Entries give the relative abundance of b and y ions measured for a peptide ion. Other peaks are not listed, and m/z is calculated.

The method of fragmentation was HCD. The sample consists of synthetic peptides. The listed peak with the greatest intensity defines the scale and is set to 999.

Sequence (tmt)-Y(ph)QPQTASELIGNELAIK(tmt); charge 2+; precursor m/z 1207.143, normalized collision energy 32
376.276,999 "y1+"
473.200,410 "b1+"
489.360,430 "y2+"
560.397,420 "y3+"
601.258,989 "b2+"
673.481,220 "y4+"
698.311,60 "b3+"
802.524,130 "y5+"
826.370,220 "b4+"
907.017,60 "y15++"
916.567,140 "y6+"
927.417,110 "b5+"
973.588,649 "y7+"
998.455,140 "b6+"
1085.487,70 "b7+"
1086.672,260 "y8+"
1199.756,200 "y9+"
1214.529,170 "b8+"
1327.613,230 "b9+"
1415.831,150 "y11+"
1440.697,260 "b10+"
1486.868,140 "y12+"
1497.719,60 "b11+"
1587.916,120 "y13+"
1740.804,50 "b13+"
1813.027,300 "y15+"
1853.888,50 "b14+"
1924.926,60 "b15+"

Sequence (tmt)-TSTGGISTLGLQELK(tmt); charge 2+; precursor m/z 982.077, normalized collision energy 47
331.218,849 "b1+"
376.276,999 "y1+"
418.250,539 "b2+"
489.360,450 "y2+"
519.298,290 "b3+"
576.319,370 "b4+"
618.402,120 "y3+"
633.341,909 "b5+"
746.425,340 "b6+"
833.457,270 "b7+"
859.545,30 "y5+"
934.504,130 "b8+"
1047.588,50 "b9+"
1104.610,90 "b10+"
1217.694,20 "b11+"

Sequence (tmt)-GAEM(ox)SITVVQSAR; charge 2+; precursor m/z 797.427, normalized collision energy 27
175.119,999 "y1+"
246.156,150 "y2+"
287.192,569 "b1+"
333.188,150 "y3+"
358.229,310 "b2+"
461.247,160 "y4+"
487.271,819 "b3+"
560.315,170 "y5+"
634.307,250 "b4+"
659.383,150 "y6+"
721.339,180 "b5+"
760.431,440 "y7+"
834.423,410 "b6+"
873.515,180 "y8+"
935.471,140 "b7+"
960.547,300 "y9+"
1034.539,320 "b8+"
1107.583,160 "y10+"
1133.607,340 "b9+"

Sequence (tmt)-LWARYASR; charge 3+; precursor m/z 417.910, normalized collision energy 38
175.119,829 "y1+"
248.629,30 "y4++"
262.151,220 "y2+"
326.680,40 "y5++"
333.188,639 "y3+"
343.254,909 "b1+"
362.198,100 "y6++"
378.740,450 "b4++"
455.238,480 "y7++"
460.271,100 "b5++"
495.790,200 "b6++"
496.251,999 "y4+"
529.334,709 "b2+"
539.306,350 "b7++"
600.371,300 "b3+"

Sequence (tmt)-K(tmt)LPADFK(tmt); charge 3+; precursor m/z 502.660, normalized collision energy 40
294.218,739 "b1++"
350.760,410 "b2++"
376.276,719 "y1+"
399.286,40 "b3++"
403.734,30 "y5++"
434.805,100 "b4++"
492.318,759 "b5++"
523.344,999 "y2+"
565.852,30 "b6++"
587.428,370 "b1+"
638.371,300 "y3+"
700.512,130 "b2+"
709.408,200 "y4+"
806.461,839 "y5+"
868.602,40 "b4+"
919.545,170 "y6+"
983.629,160 "b5+"
1130.697,40 "b6+"

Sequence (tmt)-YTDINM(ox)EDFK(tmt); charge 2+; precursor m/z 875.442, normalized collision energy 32
376.276,250 "y1+"
393.234,340 "b1+"
494.281,150 "b2+"
523.344,999 "y2+"
609.308,969 "b3+"
638.371,200 "y3+"
722.392,240 "b4+"
767.414,120 "y4+"
836.435,230 "b5+"
914.449,30 "y5+"
983.471,20 "b6+"
1028.492,60 "y6+"
1112.513,30 "b7+"
1141.576,70 "y7+"
1227.540,110 "b8+"
1256.603,50 "y8+"
1357.651,50 "y9+"
1374.609,20 "b9+"

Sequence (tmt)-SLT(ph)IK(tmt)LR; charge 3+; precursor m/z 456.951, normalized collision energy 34
175.119,999 "y1+"
288.203,140 "y2+"
317.202,150 "b1+"
323.234,240 "y3++"
379.776,719 "y4++"
541.325,120 "b5++"
597.867,60 "b6++"
645.461,30 "y3+"

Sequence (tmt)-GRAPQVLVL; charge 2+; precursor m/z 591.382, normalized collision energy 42
132.102,50 "y1+"
231.170,140 "y2+"
287.192,10 "b1+"
306.195,260 "b4++"
344.254,10 "y3+"
370.224,909 "b5++"
419.758,999 "b6++"
443.293,110 "b2+"
476.301,919 "b7++"
514.330,50 "b3+"
525.835,140 "b8++"
611.383,50 "b4+"
739.441,260 "b5+"
838.510,240 "b6+"
951.594,130 "b7+"